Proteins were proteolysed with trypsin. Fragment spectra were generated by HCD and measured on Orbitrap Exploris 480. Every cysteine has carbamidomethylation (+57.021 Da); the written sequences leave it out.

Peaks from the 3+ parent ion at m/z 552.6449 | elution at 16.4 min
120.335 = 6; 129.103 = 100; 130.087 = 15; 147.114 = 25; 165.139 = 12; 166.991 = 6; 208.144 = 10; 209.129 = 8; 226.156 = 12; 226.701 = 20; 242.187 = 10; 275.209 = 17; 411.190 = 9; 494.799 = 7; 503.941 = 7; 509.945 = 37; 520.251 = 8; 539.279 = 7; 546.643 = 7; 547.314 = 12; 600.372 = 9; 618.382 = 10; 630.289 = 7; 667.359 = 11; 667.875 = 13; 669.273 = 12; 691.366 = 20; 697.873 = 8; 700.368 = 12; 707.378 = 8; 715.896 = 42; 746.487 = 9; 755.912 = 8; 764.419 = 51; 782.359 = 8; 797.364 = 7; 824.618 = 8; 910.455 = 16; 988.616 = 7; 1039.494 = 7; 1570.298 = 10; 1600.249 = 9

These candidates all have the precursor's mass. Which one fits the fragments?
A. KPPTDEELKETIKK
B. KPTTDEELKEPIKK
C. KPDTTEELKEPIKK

A; KPPTDEELKETIKK.

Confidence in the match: 99%
Matched peaks:
y1-H2O	129.103
y13++	764.419
y12++	715.896
y13+++	509.945
y1	147.114
b12++	691.366
y2	275.209
b8	910.455
y1-NH3	130.087
int. PPTDEE	669.273
b2	226.156
y11++	667.359
b2-H2O	208.144
int. LK	242.187
y5	618.382
y6	746.487
y5-H2O	600.372
int. PPTD	411.190
y13-NH3++	755.912
y12-NH3++	707.378
b2-NH3	209.129
b5	539.279
parent-H2O+++	546.643
b7	797.364
y8++	494.799
y8	988.616